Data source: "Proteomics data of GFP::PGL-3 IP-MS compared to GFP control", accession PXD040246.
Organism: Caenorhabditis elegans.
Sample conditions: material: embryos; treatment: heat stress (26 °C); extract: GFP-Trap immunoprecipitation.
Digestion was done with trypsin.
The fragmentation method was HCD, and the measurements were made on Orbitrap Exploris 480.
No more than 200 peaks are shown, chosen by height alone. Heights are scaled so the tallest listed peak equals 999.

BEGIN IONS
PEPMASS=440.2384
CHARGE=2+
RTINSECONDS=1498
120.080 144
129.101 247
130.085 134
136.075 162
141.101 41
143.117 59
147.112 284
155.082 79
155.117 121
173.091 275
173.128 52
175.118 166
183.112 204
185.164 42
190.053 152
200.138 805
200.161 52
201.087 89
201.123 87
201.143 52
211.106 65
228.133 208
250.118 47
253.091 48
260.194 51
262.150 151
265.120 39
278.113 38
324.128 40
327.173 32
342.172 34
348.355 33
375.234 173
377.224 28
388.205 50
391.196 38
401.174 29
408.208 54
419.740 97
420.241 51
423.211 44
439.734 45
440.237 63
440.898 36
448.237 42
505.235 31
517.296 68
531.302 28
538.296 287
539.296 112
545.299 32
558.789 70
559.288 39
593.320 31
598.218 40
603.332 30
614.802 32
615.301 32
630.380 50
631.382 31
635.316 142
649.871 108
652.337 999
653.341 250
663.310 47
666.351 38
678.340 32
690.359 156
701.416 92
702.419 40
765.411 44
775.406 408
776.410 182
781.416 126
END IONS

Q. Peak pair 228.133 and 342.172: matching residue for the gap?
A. For a gap of 114.039, the match is asparagine (N), with residue mass 114.043.

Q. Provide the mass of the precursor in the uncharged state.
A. Multiplying (m/z − 1.00728) by 2 gives a neutral mass of 878.462 Da.

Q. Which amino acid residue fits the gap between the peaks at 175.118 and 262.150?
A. A difference of 87.032 is observed; it matches serine (S), residue mass 87.032.

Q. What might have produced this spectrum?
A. NLNYLSR
Conf.: confident, 99%

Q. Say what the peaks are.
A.
y1 +R 175.12
y2 +S 262.15
y3 +L 375.23
y4 +Y 538.30
y5 +N 652.34
b2 +NL 228.13
b3 +N 342.17
b4 +Y 505.24
y5-NH3 635.32
b2-NH3 211.11
a2 200.14
prec++ 440.24
int(LS-CO) 173.13
int(LS-H2O) 183.11
int(LS) 201.12
int(NY-CO) 250.12
int(NY) 278.11
int(LNY) 391.20
immonium Y 136.08
y4 13C 539.30
y5 13C 653.34